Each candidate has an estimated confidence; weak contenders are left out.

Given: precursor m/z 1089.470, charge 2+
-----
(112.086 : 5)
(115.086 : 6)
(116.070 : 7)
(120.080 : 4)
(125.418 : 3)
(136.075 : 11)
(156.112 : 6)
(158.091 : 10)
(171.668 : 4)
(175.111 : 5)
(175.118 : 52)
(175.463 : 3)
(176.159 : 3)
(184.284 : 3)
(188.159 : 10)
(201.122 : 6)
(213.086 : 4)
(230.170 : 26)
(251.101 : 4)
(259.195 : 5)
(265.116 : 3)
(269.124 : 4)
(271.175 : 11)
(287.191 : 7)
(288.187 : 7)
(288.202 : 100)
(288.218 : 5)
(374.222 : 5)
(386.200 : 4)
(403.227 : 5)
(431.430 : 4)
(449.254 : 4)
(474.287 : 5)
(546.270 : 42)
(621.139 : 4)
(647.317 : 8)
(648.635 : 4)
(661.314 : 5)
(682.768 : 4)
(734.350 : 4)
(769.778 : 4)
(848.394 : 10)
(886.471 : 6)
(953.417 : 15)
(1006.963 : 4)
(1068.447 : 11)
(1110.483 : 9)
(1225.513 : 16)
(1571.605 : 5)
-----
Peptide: [TMT6plex]-GSGDTSNFDDYEEEDIR
Estimated probability: 99%
Other possibilities: n/a
PTMs: a TMT 6/10/11-plex tag on the N-terminus
Cleavages seen: 12 of 16
Measured neutral mass: 2176.925 Da
Fragment ions:
-----
(112.086 : 5) R-NH3 immonium
(115.086 : 6) ?
(116.070 : 7) ?
(120.080 : 4) F immonium
(125.418 : 3) ?
(136.075 : 11) Y immonium
(156.112 : 6) ?
(158.091 : 10) y1-NH3
(171.668 : 4) ?
(175.111 : 5) ?
(175.118 : 52) y1
(175.463 : 3) ?
(176.159 : 3) ?
(184.284 : 3) ?
(188.159 : 10) ?
(201.122 : 6) ?
(213.086 : 4) ?
(230.170 : 26) whole tag
(251.101 : 4) ?
(259.195 : 5) a1
(265.116 : 3) ?
(269.124 : 4) ?
(271.175 : 11) y2-NH3
(287.191 : 7) b1
(288.187 : 7) ?
(288.202 : 100) y2
(288.218 : 5) ?
(374.222 : 5) b2
(386.200 : 4) y3-NH3
(403.227 : 5) y3
(431.430 : 4) ?
(449.254 : 4) ?
(474.287 : 5) ?
(546.270 : 42) b4
(621.139 : 4) ?
(647.317 : 8) b5
(648.635 : 4) ?
(661.314 : 5) y5
(682.768 : 4) ?
(734.350 : 4) b6
(769.778 : 4) ?
(848.394 : 10) b7
(886.471 : 6) ?
(953.417 : 15) y7
(1006.963 : 4) ?
(1068.447 : 11) y8
(1110.483 : 9) b9
(1225.513 : 16) b10
(1571.605 : 5) ?
-----

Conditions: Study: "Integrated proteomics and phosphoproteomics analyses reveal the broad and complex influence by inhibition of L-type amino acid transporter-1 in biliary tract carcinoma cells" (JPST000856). The analysed material came from Homo sapiens. Cells treated with JPH203 for 1 day; proteins digested, TMT-labelled, phosphopeptides enriched by immobilized metal affinity chromatography (IMAC) or whole proteome analysed; fractionated; LC-MS/MS on Q Exactive with MS2-based TMT quantitation. The sample: strain: KKU-100; material: biliary tract cancer cells; extract: whole proteome. Cleavage enzyme: trypsin. Instrument of acquisition: Q Exactive.